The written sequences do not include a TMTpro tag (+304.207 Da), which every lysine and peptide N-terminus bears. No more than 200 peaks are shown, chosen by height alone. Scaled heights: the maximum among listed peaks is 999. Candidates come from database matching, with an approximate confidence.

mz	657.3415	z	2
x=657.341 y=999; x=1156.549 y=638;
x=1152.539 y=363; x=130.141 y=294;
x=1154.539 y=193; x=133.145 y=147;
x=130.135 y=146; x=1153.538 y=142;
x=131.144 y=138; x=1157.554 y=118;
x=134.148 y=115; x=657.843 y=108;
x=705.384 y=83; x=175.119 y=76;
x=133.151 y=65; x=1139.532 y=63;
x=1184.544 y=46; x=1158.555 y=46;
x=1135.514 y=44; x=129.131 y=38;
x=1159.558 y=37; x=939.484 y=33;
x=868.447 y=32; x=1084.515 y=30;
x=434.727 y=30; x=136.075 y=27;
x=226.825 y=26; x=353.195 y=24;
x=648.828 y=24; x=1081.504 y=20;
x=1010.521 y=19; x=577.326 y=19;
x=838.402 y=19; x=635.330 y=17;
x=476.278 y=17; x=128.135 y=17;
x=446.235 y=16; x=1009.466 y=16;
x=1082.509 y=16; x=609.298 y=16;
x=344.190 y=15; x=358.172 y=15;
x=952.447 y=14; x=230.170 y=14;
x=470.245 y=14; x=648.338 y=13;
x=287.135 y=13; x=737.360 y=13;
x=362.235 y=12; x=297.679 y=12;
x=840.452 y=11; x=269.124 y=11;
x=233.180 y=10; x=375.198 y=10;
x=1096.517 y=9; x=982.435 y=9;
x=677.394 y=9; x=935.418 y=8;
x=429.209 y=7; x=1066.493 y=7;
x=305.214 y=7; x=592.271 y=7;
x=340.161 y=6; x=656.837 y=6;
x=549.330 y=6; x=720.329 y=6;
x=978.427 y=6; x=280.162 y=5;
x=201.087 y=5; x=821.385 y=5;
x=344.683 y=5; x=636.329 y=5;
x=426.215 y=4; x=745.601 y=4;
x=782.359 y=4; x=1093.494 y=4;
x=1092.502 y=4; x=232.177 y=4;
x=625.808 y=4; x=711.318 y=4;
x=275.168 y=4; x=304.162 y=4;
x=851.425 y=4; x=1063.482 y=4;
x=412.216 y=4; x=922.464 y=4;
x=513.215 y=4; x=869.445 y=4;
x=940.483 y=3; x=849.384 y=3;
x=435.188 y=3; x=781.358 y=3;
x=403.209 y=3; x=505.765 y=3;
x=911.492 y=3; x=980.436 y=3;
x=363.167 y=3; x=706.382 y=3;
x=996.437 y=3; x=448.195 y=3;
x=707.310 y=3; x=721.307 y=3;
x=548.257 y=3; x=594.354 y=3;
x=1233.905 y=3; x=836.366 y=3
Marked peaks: reporter 128.135, reporter 129.131, reporter 130.135, reporter 130.141, reporter 131.144, reporter 133.145, reporter 133.151, reporter 134.148, Imm-Y 136.075, y1+ 175.119, y2-NH3+ 287.135, y2+ 304.162, whole tag 305.214, y3-NH3+ 358.172, b1+ 362.235, internal QYA 363.167, y3+ 375.198, y4-NH3+ 429.209, internal YAAE 435.188, y4+ 446.235, b2+ 476.278, a3+ 549.330, b3+ 577.326, y5-NH3+ 592.271, y5+ 609.298, precursor-H2O++ 648.338, precursor-NH3++ 648.828, precursor++ 657.341, precursor++ isotope 657.843, a4+ 677.394, b4+ 705.384, b4+ isotope 706.382, y6-NH3+ 720.329, y6+ 737.360, y7-NH3+ 821.385, y7+ 838.402, a5+ 840.452, b5-NH3+ 851.425, b5+ 868.447, b5+ isotope 869.445, a6+ 911.492, b6-NH3+ 922.464, y8-NH3+ 935.418, b6+ 939.484, b6+ isotope 940.483, y8+ 952.447, b7+ 1010.521
ID: GNTQYAAER
Match confidence: confident, 99%
Close rivals: -
Modifications: only the fixed ones
Calculated monoisotopic mass: 1312.6696 Da
Error: -0.9 ppm
Explained intensity: 56%
Bond coverage: 8 of 8
Order not fixed by the main ion series: none

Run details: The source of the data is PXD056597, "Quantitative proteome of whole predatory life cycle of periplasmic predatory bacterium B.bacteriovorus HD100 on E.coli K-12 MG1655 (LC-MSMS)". This one is from Bdellovibrio bacteriovorus HD100. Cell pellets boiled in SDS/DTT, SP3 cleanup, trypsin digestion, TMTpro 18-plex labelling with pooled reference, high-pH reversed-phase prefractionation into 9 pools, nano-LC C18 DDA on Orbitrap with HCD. The sample was digested using trypsin. Spectra from Orbitrap Fusion Lumos.